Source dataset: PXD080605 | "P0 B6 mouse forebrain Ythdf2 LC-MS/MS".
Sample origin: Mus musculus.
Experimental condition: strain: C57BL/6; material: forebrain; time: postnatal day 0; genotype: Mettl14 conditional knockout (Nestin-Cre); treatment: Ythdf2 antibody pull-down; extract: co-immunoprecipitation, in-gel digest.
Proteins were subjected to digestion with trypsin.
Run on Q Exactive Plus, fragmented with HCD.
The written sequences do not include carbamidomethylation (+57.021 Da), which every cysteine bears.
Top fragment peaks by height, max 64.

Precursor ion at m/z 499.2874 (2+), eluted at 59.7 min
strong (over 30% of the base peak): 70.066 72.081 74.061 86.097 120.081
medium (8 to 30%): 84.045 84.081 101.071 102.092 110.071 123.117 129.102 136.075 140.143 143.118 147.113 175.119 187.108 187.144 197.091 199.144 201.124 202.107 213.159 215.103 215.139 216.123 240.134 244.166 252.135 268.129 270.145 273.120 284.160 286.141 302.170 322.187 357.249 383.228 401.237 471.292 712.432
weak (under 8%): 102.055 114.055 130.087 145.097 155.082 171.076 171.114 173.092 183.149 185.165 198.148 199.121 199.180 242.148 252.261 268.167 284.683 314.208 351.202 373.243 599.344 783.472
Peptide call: [Acetyl]-ATAIQNPLK
Certainty: confident
Alternative assignments: -
Elemental formula: C44H76N12O14 | Theoretical neutral mass: 996.5604 Da | Precursor mass error: -0.1 ppm | Neutral mass: 996.560 Da | Residues whose order the peaks leave open: I4-Q5, P7-L8
Peak assignments: P immonium 70.066 | T immonium 74.061 | Q-NH3 immonium 84.045 | K-NH3 immonium 84.081 | L/I immonium 86.097 | Q immonium 101.071 | b1 114.055 | y1-H2O 129.102 | y1-NH3 130.087 | y1 147.113 | a2 187.108 | b2-H2O 197.091 | b2 215.103 | b3-H2O 268.129 | b3 286.141 | y3 357.249 | y4 471.292 | y6 712.432 | y7 783.472